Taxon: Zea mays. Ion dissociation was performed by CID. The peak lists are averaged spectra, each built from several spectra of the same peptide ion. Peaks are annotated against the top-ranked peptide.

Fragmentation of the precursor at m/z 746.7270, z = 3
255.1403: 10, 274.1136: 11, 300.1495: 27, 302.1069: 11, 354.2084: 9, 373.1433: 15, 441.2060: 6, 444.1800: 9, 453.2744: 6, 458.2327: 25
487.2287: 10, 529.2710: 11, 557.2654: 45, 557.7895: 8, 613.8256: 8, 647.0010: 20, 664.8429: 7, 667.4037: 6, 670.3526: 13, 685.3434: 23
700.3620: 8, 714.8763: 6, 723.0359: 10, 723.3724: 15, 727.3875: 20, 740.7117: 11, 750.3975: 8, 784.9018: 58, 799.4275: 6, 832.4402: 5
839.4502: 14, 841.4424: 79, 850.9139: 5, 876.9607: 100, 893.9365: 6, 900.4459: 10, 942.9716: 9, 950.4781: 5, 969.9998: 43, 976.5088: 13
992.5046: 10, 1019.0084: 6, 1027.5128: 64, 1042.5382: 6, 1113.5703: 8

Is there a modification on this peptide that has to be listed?
No modification to report.

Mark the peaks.
255.1403 = y2, 274.1136 = internal-DW-CO, 300.1495 = b3, 302.1069 = internal-DW, 354.2084 = y3, 373.1433 = internal-DWA, 453.2744 = y4, 529.2710 = a5, 557.2654 = b5, 613.8256 = y11++, 647.0010 = y17+++, 667.4037 = y6, 670.3526 = b6, 685.3434 = y18+++, 723.0359 = y19+++, 723.3724 = y19+++ 13C, 727.3875 = y13++, 740.7117 = precursor-H2O+++, 784.9018 = y14++, 832.4402 = y15-H2O++, 839.4502 = y8, 841.4424 = y15++, 876.9607 = y16++, 942.9716 = b17++, 969.9998 = y17++, 976.5088 = y9, 992.5046 = b18++, 1019.0084 = y18-NH3++, 1027.5128 = y18++, 1113.5703 = y10

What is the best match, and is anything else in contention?
ALDWAIDNLLHHGDTLVVVH (very high)